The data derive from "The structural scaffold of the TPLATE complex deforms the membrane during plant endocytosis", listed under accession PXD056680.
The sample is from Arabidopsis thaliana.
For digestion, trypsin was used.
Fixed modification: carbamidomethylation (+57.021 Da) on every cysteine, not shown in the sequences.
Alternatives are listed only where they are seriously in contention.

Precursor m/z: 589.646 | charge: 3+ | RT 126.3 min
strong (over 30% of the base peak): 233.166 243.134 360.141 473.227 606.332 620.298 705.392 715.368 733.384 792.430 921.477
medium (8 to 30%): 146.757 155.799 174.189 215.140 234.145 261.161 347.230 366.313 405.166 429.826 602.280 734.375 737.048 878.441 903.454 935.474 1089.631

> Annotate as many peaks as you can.
234.145: y2 +SK; 347.230: y3 +L; 606.332: y5 +CV; 705.392: y6 +V; 792.430: y7 +S; 921.477: y8 +E; 261.161: b2 +FI; 620.298: b5 +TEE; 733.384: b6 +I; 215.140: y4-17^2; 903.454: y8-18; 602.280: b5-18; 715.368: b6-18; 233.166: a2; 243.134: internal-EI; 360.141: internal-TEE; 473.227: internal-ITEE

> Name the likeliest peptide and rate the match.
FITEEILESVCVLSK, very strong

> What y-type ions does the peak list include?
y2, y3, y5, y6, y7 and y8.

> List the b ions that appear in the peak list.
b2, b5 and b6.

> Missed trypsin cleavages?
There are none.

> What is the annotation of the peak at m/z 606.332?
m/z 606.332 is labelled y5, which refers to the last 5 residues (CVLSK), charge 1+.